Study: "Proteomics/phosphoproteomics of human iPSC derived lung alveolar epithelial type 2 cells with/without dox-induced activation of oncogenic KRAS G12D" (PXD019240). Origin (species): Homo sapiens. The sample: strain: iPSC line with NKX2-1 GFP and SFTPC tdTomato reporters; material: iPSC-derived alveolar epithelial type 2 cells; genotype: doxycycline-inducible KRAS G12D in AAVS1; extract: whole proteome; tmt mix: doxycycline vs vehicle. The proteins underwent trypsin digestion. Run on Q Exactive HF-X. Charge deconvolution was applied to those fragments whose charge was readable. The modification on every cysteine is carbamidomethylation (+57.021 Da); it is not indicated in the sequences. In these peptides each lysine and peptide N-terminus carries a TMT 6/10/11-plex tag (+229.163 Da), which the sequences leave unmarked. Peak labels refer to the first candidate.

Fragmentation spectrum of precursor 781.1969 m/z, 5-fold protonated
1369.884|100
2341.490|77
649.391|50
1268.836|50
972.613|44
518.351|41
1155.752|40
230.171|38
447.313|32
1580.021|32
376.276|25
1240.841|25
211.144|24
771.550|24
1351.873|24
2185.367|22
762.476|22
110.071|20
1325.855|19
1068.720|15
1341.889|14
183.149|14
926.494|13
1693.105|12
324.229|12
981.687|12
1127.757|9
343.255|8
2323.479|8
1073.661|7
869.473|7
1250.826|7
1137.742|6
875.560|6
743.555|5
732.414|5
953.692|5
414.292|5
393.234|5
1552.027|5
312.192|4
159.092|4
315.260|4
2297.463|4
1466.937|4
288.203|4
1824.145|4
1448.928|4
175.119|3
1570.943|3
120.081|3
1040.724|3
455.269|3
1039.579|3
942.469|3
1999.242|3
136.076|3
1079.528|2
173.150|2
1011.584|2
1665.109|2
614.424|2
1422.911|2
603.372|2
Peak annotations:
  175.12 y1 +R
  288.20 y2 +L
  942.47 y7
  1079.53 y8 +H
  393.23 b1 +Y
  603.37 b3 +PI
  732.41 b4 +E
  869.47 b5 +H
  926.49 b6 +G
  1039.58 b7 +I
  1011.58 a7
  110.07 imm(H)
  120.08 imm(F)
  136.08 imm(Y)
  159.09 imm(W)
  230.17 tag ion
Rank 1: YPIEHGIVTNWDDMEKIWHHTFYNELR
Match probability: 90%
Other possibilities: none found
Modifications: only the fixed ones | Elemental formula: C175[13C]8H263N43[15N]2O48S | Matched intensity: 12% | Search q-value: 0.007 | Observed mass: 3900.948 Da